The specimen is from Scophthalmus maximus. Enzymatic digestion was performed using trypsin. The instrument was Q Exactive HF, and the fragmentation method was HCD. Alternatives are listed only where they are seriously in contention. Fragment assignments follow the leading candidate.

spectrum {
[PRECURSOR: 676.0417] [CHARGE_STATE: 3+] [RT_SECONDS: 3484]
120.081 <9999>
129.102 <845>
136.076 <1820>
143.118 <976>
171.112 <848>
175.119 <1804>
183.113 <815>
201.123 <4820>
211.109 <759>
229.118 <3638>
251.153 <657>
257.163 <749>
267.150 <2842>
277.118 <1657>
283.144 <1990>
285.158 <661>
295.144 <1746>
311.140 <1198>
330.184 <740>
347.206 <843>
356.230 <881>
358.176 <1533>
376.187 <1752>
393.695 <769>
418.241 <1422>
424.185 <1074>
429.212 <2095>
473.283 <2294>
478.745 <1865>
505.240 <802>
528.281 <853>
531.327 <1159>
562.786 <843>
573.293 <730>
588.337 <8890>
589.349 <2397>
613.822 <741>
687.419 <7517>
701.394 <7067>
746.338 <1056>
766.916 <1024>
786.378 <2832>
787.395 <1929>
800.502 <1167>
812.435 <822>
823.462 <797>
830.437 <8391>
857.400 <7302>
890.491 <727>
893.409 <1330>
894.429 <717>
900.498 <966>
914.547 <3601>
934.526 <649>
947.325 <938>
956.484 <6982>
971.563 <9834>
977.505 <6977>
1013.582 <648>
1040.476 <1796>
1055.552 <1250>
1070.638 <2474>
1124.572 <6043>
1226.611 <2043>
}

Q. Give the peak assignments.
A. y11 (971.56), y6 (588.34), y7 (687.42), b8 (857.40), b9 (956.48), y10 (914.55), b7 (786.38), y12 (1070.64), b8++ (429.21), b13 (1226.61), b9++ (478.75), immonium Y (136.08), y1 (175.12), y4 (418.24), b10 (1055.55), y8 (800.50), y5 (531.33), internal-VA-CO (143.12), b10++ (528.28), internal-VA (171.11), y3 (347.21), b7++ (393.70), y5-H2O++ (257.16), b13++ (613.82), internal-GGGI (285.16), b2 (251.15)

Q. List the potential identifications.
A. LHSAYDVAVVGGGIVGLATAR
P(correct): 99%
Close rivals: nothing close

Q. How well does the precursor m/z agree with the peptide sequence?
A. The calculated m/z equals 676.0409; accordingly, the error equals +1.3 ppm.

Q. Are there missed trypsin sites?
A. None were missed.

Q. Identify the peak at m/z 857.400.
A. Peak m/z 857.400 -> b8: the first 8 residues (LHSAYDVA), charge 1+.

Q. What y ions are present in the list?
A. y1, y3, y4, y5, y6, y7, y8, y10, y11 and y12.